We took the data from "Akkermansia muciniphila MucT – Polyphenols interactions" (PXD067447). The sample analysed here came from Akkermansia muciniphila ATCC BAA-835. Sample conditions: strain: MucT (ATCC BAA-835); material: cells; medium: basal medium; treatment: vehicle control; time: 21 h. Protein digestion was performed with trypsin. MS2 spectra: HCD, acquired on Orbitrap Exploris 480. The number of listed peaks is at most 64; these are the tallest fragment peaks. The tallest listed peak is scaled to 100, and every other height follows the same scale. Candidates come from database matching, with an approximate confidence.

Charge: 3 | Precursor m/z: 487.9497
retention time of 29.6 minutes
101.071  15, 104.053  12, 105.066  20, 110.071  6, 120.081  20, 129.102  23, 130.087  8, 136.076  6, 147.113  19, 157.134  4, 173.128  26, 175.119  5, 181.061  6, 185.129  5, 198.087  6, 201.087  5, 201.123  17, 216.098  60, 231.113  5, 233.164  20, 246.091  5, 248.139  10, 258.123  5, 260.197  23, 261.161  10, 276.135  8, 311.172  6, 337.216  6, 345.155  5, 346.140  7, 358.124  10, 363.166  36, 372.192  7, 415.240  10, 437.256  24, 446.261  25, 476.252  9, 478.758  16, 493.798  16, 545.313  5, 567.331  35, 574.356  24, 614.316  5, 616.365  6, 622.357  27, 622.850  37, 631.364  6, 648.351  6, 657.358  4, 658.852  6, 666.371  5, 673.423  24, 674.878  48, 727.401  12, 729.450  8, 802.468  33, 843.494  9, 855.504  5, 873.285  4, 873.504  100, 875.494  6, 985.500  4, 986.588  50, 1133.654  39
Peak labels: 147.113 = y1, 260.197 = y2, 446.261 = y4, 574.356 = y5, 673.423 = y6, 337.216 = y6++, 802.468 = y7, 873.504 = y8, 437.256 = y8++, 986.588 = y9, 493.798 = y9++, 1133.654 = y10, 567.331 = y10++, 631.364 = y11++, 674.878 = y12++, 201.123 = b2, 476.252 = b4, 129.102 = y1-H2O, 130.087 = y1-NH3, 622.357 = y11-H2O++, 622.850 = y11-NH3++, 311.172 = b3-H2O, 173.128 = a2, 157.134 = int(IA-CO), 185.129 = int(IA), 198.087 = int(SQ-H2O), 201.087 = int(AE), 216.098 = int(SQ), 233.164 = int(FI-CO), 248.139 = int(QF-CO), 261.161 = int(FI), 276.135 = int(QF), 345.155 = int(SQF-H2O), 363.166 = int(SQF), 101.071 = imm Q, 120.081 = imm F
Putative peptide: ISQFIAEVKGELK
Match confidence: near certain, 99%
Next best: none close
PTMs: none
Theoretical neutral mass: 1460.8239 Da
Backbone bonds with an ion: 11 of 12
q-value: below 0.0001
Protein: Preprotein translocase, SecE subunit (Amuc_1047, B2UQY8)
Taxon: Akkermansia muciniphila
Measured neutral mass: 1460.827 Da
Residues whose order the peaks leave open: G10-E11